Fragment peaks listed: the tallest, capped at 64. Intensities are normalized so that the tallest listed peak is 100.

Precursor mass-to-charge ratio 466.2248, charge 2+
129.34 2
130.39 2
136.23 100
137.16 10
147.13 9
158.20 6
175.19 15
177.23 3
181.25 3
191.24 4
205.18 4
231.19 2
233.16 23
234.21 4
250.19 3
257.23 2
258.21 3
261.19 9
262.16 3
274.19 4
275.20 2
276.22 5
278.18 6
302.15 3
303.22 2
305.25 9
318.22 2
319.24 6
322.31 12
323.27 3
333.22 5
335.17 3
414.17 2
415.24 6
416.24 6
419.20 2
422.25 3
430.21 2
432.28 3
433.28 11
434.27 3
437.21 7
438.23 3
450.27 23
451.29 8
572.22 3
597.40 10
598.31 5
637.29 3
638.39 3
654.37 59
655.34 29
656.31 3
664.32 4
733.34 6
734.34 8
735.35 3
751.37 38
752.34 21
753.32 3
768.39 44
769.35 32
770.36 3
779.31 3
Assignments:
175.19  y1
322.31  y2
450.27  y3
597.40  y4
654.37  y5
768.39  y6
278.18  b2
335.17  b3
158.20  y1-NH3
305.25  y2-NH3
432.28  y3-H2O
433.28  y3-NH3
751.37  y6-NH3
261.19  b2-NH3
318.22  b3-NH3
250.19  a2
434.27  y3-NH3 isotope
451.29  y3 isotope
598.31  y4 isotope
655.34  y5 isotope
752.34  y6-NH3 isotope
Best hit: YNGFQFR (almost certain)
Formula: C44H58N12O11
Calculated monoisotopic mass: 930.4348 Da
Backbone bonds with an ion: 6 of 6
Organism: Trichodesmium erythraeum
Observed mass: 930.435 Da
Order taken from the database: none

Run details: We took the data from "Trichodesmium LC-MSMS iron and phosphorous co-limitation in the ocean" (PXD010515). Taxonomy: Trichodesmium erythraeum IMS101. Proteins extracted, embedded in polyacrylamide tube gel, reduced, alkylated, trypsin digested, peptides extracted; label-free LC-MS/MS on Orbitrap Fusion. Conditions of this sample: strain: IMS101. Proteins were digested with trypsin. For these measurements the instrument was Orbitrap Fusion. Expect fragment mass errors of up to 0.5 m/z.